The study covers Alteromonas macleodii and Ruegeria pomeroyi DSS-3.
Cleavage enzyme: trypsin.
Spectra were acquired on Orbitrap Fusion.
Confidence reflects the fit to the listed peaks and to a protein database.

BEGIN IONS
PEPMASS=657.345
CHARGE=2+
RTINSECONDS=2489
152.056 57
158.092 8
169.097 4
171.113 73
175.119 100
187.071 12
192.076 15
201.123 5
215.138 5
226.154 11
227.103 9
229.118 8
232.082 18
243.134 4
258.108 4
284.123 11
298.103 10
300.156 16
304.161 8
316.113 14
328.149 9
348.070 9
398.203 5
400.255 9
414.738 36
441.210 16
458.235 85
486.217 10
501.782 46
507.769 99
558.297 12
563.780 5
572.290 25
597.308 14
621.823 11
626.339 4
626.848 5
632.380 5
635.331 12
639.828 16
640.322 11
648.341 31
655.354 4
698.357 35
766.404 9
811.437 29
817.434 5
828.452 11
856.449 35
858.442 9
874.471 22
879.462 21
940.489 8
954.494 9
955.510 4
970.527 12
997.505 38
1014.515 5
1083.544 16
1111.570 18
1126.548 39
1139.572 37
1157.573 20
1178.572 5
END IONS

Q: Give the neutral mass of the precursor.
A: Evaluating 2 × (m/z − 1.00728) gives 1312.675 Da.

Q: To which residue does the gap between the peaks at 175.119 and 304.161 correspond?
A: The step is 129.042; glutamate (E) has residue mass 129.043 and matches it.

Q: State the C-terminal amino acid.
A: Arginine [R].

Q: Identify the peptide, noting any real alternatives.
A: AVEGELTRPGER (prob. 0.99)

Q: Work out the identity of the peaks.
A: y1-NH3 at 158.092, b2 at 171.113, y1 at 175.119, int(EG) at 187.071, int(VE-CO) at 201.123, int(LT) at 215.138, int(VE) at 229.118, int(EL) at 243.134, int(PGE) at 284.123, int(EGE-H2O) at 298.103, b3 at 300.156, y2 at 304.161, int(EGE) at 316.113, y7^2 at 414.738, y4-NH3 at 441.210, y4 at 458.235, b5 at 486.217, y9^2 at 507.769, y10-NH3^2 at 563.780, y10^2 at 572.290, y5-NH3 at 597.308, y11^2 at 621.823, parent-H2O^2 at 648.341, y6-NH3 at 698.357, y7-NH3 at 811.437, a8 at 828.452, b8 at 856.449, y8-NH3 at 940.489, y9-NH3 at 997.505, a11 at 1111.570, y10-NH3 at 1126.548, b11 at 1139.572